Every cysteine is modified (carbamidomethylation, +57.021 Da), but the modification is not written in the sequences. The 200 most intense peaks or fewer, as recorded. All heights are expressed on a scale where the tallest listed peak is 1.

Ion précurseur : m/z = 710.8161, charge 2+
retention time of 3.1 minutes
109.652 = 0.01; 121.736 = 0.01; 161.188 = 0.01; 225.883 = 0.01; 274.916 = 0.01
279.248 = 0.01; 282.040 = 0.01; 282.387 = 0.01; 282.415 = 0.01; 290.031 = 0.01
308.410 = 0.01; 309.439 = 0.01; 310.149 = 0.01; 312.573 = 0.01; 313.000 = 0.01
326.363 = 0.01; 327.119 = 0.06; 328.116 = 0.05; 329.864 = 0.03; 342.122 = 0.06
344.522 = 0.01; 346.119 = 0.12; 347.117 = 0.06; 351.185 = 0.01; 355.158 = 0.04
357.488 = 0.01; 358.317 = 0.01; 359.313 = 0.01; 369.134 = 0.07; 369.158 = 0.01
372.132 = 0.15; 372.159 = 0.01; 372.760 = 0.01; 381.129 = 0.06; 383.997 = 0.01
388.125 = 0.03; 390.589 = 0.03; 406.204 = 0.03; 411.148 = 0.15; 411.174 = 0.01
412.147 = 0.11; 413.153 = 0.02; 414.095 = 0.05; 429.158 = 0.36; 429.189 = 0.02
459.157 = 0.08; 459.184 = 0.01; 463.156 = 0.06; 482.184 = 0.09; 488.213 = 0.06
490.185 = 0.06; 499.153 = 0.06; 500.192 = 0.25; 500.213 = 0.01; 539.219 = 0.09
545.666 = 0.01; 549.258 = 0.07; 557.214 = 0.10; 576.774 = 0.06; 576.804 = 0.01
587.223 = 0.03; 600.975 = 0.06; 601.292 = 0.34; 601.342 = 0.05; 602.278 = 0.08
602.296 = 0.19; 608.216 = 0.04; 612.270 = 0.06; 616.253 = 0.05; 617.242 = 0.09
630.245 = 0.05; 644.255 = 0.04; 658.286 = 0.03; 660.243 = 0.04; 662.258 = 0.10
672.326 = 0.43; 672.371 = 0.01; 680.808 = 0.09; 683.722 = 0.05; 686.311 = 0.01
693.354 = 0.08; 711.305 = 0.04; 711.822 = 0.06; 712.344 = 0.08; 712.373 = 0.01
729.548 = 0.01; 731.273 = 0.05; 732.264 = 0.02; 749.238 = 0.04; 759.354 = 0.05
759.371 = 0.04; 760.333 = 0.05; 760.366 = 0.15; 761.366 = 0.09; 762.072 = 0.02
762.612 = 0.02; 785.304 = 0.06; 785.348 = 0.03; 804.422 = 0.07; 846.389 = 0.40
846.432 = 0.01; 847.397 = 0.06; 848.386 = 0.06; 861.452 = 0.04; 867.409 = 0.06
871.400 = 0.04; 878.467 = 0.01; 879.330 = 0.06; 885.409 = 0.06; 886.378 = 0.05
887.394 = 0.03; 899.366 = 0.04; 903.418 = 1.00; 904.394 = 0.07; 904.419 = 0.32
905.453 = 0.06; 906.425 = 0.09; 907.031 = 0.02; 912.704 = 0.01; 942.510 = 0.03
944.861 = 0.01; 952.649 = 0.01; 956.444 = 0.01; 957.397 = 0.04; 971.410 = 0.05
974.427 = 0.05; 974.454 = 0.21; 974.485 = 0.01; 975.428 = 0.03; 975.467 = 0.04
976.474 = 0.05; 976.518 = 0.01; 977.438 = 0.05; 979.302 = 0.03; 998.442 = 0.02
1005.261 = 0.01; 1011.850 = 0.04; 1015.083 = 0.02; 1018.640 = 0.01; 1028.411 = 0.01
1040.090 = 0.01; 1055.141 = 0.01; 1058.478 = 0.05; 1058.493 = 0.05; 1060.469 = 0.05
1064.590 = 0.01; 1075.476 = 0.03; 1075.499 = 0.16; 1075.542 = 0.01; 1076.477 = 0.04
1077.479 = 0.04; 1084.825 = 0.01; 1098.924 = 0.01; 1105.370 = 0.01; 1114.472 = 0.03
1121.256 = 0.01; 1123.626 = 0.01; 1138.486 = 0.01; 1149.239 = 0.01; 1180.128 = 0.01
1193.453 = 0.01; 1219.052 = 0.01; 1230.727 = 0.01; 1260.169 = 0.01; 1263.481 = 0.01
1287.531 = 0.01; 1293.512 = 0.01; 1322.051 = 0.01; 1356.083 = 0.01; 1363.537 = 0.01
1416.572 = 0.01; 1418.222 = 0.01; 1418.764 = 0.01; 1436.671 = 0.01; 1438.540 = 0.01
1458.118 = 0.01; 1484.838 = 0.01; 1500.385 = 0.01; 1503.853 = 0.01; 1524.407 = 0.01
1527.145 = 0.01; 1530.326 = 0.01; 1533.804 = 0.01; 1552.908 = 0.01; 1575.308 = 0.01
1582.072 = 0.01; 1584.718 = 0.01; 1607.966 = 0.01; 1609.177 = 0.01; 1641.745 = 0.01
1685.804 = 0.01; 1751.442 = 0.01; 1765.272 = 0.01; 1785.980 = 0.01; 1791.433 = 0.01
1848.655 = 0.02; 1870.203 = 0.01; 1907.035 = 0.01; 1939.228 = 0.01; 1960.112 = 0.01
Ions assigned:
- 328.116: b3-H2O
- 346.119: b3
- 429.158: b4-H2O
- 500.192: b5-H2O
- 557.214: b6-H2O
- 601.292: y5
- 602.296: y5 iso1
- 644.255: b7-H2O
- 662.258: b7
- 672.326: y6
- 731.273: b8-H2O
- 759.371: y7
- 846.389: y8
- 847.397: y8 iso1
- 885.409: y9-H2O
- 886.378: y9-NH3
- 899.366: b10-H2O
- 903.418: y9
- 904.419: y9 iso1
- 956.444: y10-H2O
- 974.454: y10
- 998.442: b11-H2O
- 1058.478: y11-NH3
- 1075.499: y11
Likeliest peptide: DETTAGSSAPVDDR
Match confidence: 99%
Calculated mass: 1419.6114 Da
Bond coverage: 7 of 13
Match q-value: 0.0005
From protein: Reproductive homeobox 8 (Rhox8, Q6VSS7)
Residues: 210-223
Taxon: Mus musculus
Precursor neutral mass: 1419.618 Da

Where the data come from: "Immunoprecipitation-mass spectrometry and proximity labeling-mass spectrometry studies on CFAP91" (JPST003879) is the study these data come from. Taxon: Mus musculus. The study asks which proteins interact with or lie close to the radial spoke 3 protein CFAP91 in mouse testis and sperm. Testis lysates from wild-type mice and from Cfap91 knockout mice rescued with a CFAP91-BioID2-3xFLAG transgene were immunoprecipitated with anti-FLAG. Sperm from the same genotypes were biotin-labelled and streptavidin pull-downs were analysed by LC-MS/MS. Conditions of this sample: method: nanoLC-MS/MS, timsTOF Pro. Peptides were produced with trypsin as the protease.